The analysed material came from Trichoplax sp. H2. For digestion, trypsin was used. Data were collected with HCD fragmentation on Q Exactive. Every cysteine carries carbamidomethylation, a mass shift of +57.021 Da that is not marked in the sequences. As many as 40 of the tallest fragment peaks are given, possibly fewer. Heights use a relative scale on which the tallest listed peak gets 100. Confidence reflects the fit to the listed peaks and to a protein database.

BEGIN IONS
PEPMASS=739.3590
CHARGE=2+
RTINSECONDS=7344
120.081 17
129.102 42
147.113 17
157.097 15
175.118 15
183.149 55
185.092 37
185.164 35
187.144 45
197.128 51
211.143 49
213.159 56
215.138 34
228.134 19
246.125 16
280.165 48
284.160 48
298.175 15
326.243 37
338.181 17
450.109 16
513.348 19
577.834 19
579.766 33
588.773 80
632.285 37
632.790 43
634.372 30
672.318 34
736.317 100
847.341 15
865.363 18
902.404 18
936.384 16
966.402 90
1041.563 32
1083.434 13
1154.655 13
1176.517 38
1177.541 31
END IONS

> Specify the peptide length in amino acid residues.
It has 13 residues.

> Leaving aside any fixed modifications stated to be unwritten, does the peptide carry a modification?
Yes (oxidation on M11).

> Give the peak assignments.
129.102 (y_1-H2O), 147.113 (y_1), 157.097 (internal-SP-CO), 183.149 (internal-PL-CO), 185.092 (internal-SP), 187.144 (a_2), 197.128 (b_2-H2O), 211.143 (internal-PL), 215.138 (b_2), 280.165 (internal-SPL-H2O), 284.160 (b_3-H2O), 298.175 (internal-SPL), 579.766 (y_10-H2O 2+), 588.773 (y_10 2+), 632.285 (y_11 2+), 632.790 (y_11 2+ iso1), 672.318 (y_6-CH4SO), 736.317 (y_6), 847.341 (y_7-H2O), 865.363 (y_7), 902.404 (y_8-CH4SO), 966.402 (y_8)

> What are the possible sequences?
1. ITSPLTEPESM(ox)EK | 0.99